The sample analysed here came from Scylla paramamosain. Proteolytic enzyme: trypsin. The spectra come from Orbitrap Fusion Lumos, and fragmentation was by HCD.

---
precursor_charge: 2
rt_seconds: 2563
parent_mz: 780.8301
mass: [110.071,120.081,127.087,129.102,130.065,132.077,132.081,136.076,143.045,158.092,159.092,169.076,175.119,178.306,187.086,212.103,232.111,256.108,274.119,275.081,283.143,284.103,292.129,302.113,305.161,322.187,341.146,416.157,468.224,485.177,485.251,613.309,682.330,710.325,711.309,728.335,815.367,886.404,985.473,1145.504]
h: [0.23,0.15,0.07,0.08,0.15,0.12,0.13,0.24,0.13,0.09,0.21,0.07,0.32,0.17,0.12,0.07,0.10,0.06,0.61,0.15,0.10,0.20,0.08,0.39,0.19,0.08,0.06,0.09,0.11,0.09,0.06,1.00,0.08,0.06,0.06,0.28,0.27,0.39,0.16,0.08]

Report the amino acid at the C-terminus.
The residue is arginine (R).

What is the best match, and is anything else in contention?
DWNC[+57.0215]VASN[+0.9840]GAYFR [near certain, 99%]

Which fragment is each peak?
  175.119 y1
  322.187 y2
  485.251 y3
  613.309 y5
  728.335 y6
  815.367 y7
  886.404 y8
  985.473 y9
  1145.504 y10
  302.113 b2
  416.157 b3
  158.092 y1-NH3
  305.161 y2-NH3
  468.224 y3-NH3
  711.309 y6-NH3
  284.103 b2-H2O
  274.119 a2
  275.081 NC[+57.0215] internal
  292.129 GAY internal
  120.081 imm(F)
  136.076 imm(Y)
  159.092 imm(W)